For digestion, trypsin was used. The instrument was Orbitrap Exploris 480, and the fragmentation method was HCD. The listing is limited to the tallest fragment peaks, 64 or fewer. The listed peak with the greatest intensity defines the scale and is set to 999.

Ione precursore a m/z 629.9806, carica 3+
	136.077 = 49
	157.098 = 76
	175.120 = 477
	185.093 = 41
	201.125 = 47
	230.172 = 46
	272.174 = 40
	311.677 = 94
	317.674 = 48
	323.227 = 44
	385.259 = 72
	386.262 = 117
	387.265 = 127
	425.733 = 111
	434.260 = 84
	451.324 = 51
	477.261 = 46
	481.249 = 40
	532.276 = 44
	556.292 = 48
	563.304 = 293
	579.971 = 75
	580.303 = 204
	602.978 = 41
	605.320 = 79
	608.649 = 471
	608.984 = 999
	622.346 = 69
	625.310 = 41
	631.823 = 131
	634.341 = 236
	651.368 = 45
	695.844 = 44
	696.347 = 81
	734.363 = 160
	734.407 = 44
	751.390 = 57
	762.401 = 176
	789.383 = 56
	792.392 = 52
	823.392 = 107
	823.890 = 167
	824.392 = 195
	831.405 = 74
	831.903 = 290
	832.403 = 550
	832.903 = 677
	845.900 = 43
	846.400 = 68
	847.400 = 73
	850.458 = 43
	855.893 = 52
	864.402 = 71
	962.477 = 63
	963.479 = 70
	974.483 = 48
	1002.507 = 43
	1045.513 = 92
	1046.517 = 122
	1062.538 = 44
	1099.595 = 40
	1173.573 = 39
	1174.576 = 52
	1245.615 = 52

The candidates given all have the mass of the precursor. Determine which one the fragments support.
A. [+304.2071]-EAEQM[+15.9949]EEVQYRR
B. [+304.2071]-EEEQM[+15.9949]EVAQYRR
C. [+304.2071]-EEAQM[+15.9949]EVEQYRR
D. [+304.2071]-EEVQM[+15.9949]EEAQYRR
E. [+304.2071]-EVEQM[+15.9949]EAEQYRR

C - [+304.2071]-EEAQM[+15.9949]EVEQYRR. b and y ions matched to peaks: 8 for A, 5 for B, 10 for C, 5 for D and 5 for E.

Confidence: 0.99
Assigned peaks: y1+ = 175.120 | y4+ = 622.346 | y4++ = 311.677 | y5+ = 751.390 | y6+ = 850.458 | y6++ = 425.733 | b1+ = 434.260 | b2+ = 563.304 | b3+ = 634.341 | b4+ = 762.401 | y3-NH3+ = 477.261 | y4-NH3+ = 605.320 | y5-NH3+ = 734.363 | y7-NH3+ = 962.477 | y7-H2O++ = 481.249 | y8-CH4SO+ = 1062.538 | b6-CH4SO+ = 974.483 | a4+ = 734.407 | parent-CH4SO+++ = 608.649 | Imm-Y = 136.077 | parent-CH4SO+++ M+1 = 608.984 | y7-NH3+ M+1 = 963.479